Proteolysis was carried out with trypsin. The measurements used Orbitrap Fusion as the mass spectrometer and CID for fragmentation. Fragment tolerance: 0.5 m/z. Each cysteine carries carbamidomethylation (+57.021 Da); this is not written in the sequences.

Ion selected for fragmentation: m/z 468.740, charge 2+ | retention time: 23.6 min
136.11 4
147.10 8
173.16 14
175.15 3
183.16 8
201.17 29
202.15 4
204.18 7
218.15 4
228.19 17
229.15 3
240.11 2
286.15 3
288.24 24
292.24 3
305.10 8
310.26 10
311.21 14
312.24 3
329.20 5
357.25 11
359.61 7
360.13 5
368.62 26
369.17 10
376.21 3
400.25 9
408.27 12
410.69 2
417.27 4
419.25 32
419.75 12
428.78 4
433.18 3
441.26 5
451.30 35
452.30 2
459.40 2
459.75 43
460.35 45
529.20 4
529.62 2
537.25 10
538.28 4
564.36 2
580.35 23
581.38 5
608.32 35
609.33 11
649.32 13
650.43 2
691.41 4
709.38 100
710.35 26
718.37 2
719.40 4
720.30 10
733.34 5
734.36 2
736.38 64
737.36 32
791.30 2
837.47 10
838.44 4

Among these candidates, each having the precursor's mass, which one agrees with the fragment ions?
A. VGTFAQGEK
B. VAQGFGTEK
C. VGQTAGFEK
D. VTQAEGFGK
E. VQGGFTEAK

D. For the b and y ions, the match counts are 3 for A, 4 for B, 3 for C, 15 for D and 7 for E.

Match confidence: firm, 99%
Peak labels:
147.10	y1
173.16	a2
183.16	b2-H2O
201.17	b2
204.18	y2
311.21	b3-H2O
329.20	b3
368.62	y7++
400.25	b4
408.27	y4
419.25	y8++
459.75	parent-H2O++
529.20	b5
537.25	y5
538.28	y5 isotope
608.32	y6
609.33	y6 isotope
718.37	y7-H2O
719.40	y7-NH3
733.34	b7
734.36	b7 isotope
736.38	y7
737.36	y7 isotope
837.47	y8
838.44	y8 isotope